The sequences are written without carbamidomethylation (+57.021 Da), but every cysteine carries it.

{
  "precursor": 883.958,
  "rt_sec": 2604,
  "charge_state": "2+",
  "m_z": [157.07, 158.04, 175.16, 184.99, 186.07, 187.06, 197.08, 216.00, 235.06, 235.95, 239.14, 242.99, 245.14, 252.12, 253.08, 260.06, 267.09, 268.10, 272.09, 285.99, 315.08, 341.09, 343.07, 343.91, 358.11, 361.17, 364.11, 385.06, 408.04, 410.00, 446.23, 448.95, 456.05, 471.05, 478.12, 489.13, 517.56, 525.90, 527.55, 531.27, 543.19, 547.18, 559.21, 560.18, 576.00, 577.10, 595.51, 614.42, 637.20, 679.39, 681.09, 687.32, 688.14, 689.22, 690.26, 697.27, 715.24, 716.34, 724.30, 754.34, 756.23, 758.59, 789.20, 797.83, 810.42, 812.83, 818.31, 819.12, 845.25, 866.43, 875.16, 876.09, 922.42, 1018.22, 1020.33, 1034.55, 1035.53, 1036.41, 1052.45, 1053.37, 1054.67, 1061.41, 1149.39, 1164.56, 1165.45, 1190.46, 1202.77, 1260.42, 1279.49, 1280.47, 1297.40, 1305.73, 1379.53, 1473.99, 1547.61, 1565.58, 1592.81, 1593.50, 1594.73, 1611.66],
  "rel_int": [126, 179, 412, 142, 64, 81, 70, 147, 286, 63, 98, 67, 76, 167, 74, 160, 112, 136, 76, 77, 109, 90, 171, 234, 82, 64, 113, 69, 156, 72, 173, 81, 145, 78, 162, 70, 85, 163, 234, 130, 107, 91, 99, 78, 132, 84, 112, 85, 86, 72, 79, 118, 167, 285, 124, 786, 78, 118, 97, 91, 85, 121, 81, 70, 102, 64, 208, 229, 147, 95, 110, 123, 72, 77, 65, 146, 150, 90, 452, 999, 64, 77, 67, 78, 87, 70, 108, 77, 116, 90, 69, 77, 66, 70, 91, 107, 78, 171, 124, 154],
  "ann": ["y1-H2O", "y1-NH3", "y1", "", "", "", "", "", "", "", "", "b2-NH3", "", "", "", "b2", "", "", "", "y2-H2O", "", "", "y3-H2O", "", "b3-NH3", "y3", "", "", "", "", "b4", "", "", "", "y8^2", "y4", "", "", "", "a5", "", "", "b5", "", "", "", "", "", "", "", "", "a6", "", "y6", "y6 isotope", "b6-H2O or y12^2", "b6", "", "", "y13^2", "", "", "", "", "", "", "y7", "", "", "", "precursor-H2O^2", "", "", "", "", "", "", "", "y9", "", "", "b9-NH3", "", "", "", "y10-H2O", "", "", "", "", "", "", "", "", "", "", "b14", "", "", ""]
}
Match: MKDALRPHELSQGQ[Deamidated]R
Confidence in the match: 90%
Lower-ranked matches: MKDALRPHELSQ[Deamidated]GQR [5%]
Molecular formula: C73H123N25O24S
Calculated monoisotopic mass: 1765.8894 Da
Intensity explained: 33%
Bonds covered: 10 of 14

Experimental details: The study's record names Vibrio cholerae O1 biovar El Tor str. N16961 and Vibrio phage ICP1_2006_E. Virions purified by micellar extraction, centrifugation and gel filtration; pooled fractions run on SDS-PAGE, lanes cut and trypsin digested in gel; nanoLC C18 140-min gradient, Orbitrap Fusion Lumos data-dependent top-20 MS/MS; PEAKS search. Experimental condition: strain: ICP1_2006_Dha_E deltaCRISPR deltacas2-3; material: purified ICP1 virions; genotype: PLE-negative host; treatment: infection with ICP1_2006_Dha_E deltaCRISPR deltacas2-3 at MOI 2.5. Protein cleavage by trypsin. Spectra from Orbitrap Fusion Lumos, fragmentation method HCD. Fragment tolerance: 0.5 m/z.